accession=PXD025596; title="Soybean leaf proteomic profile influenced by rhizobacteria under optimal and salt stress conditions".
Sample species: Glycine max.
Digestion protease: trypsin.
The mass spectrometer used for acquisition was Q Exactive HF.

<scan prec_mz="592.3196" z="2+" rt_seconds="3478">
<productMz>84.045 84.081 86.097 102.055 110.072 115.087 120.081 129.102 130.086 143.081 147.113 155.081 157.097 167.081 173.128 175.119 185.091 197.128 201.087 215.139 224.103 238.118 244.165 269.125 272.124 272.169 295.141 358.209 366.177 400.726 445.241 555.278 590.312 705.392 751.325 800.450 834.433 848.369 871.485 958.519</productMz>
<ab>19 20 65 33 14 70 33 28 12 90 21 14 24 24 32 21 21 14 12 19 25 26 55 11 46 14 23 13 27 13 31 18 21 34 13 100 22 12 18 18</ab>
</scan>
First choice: AGPSAPLSQEVK
Confidence: 90%
Not ruled out: n/a
Elemental formula: C51H86N14O18
Monoisotopic mass: 1182.6245 Da
Bond coverage: 5 of 11
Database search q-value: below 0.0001
Organism: Glycine max
Observed mass: 1182.625 Da
Identified fragments: [(84.045, "E-H2O immonium"), (84.081, "K-NH3 immonium"), (86.097, "L/I immonium"), (102.055, "E immonium"), (129.102, "y1-H2O"), (130.086, "y1-NH3"), (147.113, "y1"), (295.141, "b4-H2O"), (366.177, "b5-H2O"), (400.726, "y7(2+)"), (555.278, "int. PLSQE"), (590.312, "y5"), (800.450, "y7"), (871.485, "y8"), (958.519, "y9")]